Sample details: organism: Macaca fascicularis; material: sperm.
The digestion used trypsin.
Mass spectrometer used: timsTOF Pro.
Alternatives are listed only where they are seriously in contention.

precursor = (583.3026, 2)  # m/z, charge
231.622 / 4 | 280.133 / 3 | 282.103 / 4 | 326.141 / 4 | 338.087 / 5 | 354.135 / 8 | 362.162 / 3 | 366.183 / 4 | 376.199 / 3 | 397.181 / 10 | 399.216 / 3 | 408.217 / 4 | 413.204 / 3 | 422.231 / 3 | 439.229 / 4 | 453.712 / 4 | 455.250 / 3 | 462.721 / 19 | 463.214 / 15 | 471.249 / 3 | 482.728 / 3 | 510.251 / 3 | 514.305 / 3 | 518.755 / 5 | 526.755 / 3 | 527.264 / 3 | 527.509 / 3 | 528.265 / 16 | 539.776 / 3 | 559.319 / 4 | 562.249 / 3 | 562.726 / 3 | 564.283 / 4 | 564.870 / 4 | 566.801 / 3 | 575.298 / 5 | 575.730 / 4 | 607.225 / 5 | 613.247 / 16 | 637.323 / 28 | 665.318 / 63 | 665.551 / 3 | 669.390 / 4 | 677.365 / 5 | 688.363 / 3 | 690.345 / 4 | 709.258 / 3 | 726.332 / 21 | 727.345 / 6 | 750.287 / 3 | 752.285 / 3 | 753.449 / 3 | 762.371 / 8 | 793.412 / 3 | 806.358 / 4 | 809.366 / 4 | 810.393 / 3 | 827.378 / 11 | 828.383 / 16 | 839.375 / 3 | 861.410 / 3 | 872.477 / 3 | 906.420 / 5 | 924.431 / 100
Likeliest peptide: IKPTISEHPGS
Reliability: very likely, 90%
Modifications: none | Elemental formula: C51H84N14O17 | Calculated monoisotopic mass: 1164.6139 Da | Precursor error: -19.9 ppm | Intensity explained: 52% | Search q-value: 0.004 | Neutral mass: 1164.591 Da
Interpreted peaks: y9 924.431, int(PTISEH) 665.318, y7 726.332, y9 2+ 462.721, y6 613.247, y8 827.378, y4 397.181, int(SEH) 354.135, y9-H2O 906.420, y8-H2O 809.366, y9-H2O 2+ 453.712, int(PTIS) 399.216